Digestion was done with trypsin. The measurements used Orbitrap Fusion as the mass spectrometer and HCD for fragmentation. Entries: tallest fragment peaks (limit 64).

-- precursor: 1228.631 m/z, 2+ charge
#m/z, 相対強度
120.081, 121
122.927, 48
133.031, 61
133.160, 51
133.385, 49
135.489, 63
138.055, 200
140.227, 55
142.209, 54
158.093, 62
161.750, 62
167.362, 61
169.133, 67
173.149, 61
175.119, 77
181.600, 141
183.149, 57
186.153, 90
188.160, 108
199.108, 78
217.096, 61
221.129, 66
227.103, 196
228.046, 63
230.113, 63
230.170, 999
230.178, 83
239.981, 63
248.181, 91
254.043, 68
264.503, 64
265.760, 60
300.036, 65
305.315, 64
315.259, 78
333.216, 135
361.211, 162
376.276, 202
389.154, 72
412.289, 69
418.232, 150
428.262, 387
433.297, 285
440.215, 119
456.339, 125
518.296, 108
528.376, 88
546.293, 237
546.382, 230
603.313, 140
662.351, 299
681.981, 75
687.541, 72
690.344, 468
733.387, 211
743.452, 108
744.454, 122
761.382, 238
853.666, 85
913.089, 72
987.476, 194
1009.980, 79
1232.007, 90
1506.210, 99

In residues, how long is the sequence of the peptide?
The peptide has 19 residues.

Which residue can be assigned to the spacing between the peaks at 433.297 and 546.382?
The separation is 113.085, consistent with leucine or isoleucine (L/I) at residue mass 113.084.

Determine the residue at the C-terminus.
Lysine, written K.

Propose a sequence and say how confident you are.
  [TMT6plex]-MGQGSAPEVNFTFEGEIGK[TMT6plex] (confident)

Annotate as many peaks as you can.
- imm F, 120.081
- cleaved tag, 230.170
- a1, 333.216
- b1, 361.211
- y1, 376.276
- b2, 418.232
- y2, 433.297
- internal PEVN, 440.215
- a3, 518.296
- b3, 546.293
- y3, 546.382
- b4, 603.313
- a5, 662.351
- b5, 690.344
- a6, 733.387
- b6, 761.382
- b8, 987.476

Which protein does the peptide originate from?
Latexin (Lxn, Q64361), residues 80 to 98.

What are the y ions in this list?
y1, y2 and y3.

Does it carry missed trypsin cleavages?
The peptide contains none.

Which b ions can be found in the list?
b1, b2, b3, b4, b5, b6 and b8.